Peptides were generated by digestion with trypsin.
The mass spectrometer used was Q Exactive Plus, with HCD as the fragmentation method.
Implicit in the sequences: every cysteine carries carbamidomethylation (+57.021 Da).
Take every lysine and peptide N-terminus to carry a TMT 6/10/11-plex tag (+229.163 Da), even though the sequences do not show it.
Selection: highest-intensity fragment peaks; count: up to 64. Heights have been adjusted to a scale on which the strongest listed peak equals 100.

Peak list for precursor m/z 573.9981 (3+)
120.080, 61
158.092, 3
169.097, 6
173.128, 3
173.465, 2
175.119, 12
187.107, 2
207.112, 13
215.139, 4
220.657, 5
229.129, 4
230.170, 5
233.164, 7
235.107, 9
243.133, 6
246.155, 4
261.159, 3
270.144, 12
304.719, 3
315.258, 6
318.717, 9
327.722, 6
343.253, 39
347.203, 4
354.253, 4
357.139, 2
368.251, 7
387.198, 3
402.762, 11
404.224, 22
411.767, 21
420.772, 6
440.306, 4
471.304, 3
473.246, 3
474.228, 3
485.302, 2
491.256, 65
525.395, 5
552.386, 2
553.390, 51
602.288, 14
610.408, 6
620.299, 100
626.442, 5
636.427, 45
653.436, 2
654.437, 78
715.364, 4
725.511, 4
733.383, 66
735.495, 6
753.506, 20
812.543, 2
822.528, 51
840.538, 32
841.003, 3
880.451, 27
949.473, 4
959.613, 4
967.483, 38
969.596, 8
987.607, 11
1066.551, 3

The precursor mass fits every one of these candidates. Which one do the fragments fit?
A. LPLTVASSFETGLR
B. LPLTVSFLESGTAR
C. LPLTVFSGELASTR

B - LPLTVSFLESGTAR.

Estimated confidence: 0.99
Ions assigned:
  120.080 immonium F
  158.092 y1-NH3
  169.097 VS-H2O internal
  175.119 y1
  187.107 VS internal
  207.112 SF-CO internal
  215.139 LT internal
  229.129 y2-NH3
  230.170 intact tag
  233.164 FL-CO internal
  235.107 SF internal
  243.133 LE internal
  246.155 y2
  261.159 FL internal
  315.258 a1
  343.253 b1
  347.203 y3
  387.198 y4-NH3
  404.224 y4
  440.306 b2
  473.246 y5-H2O
  474.228 y5-NH3
  491.256 y5
  525.395 a3
  553.390 b3
  602.288 y6-H2O
  620.299 y6
  626.442 a4
  636.427 b4-H2O
  654.437 b4
  725.511 a5
  733.383 y7
  735.495 b5-H2O
  753.506 b5
  812.543 a6
  822.528 b6-H2O
  840.538 b6
  880.451 y8
  949.473 y9-H2O
  959.613 a7
  967.483 y9
  969.596 b7-H2O
  987.607 b7
  1066.551 y10